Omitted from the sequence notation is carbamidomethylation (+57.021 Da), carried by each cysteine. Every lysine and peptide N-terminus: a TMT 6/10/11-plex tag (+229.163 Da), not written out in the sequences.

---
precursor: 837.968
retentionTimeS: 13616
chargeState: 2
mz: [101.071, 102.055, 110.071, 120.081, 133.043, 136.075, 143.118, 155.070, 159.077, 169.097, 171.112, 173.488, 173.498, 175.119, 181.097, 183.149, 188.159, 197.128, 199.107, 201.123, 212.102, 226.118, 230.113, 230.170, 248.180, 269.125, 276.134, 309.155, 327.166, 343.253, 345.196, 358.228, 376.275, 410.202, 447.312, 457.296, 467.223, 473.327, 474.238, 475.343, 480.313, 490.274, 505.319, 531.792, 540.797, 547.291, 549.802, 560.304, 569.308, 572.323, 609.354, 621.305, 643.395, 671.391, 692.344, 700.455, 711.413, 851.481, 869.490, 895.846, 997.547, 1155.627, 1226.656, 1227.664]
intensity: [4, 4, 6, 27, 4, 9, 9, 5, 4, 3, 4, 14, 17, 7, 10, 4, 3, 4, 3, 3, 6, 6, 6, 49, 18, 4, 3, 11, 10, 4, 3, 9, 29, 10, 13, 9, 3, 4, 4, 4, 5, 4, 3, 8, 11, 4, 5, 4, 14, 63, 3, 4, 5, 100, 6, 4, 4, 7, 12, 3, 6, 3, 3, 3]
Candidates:
#1 QVDVPTQTGAFGIL	0.99
Modifications: only the fixed ones
Chemical formula: C73[13C]4H124N17[15N]O23
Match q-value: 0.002
Termini: one end was not made by the enzyme
Peaks accounted for: 671.391 is b(4), 572.323 is b(3), 230.170 is whole tag, 120.081 is Imm-F, 869.490 is b(6), 309.155 is internal PTQ-H2O, 327.166 is internal PTQ, 358.228 is b(1), 457.296 is b(2), 851.481 is b(6)-H2O, 212.102 is internal TGA-H2O, 230.113 is internal TGA, 997.547 is b(7), 643.395 is a(4), 101.071 is Imm-Q, 276.134 is internal GAF, 1227.664 is b(10) isotope, 1155.627 is b(9), 1226.656 is b(10)

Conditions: Species: Sus scrofa domesticus. Conditions of this sample: strain: Large White; material: myocardial tissue. The sample was digested using trypsin. Instrument = Orbitrap Fusion; fragmentation = HCD.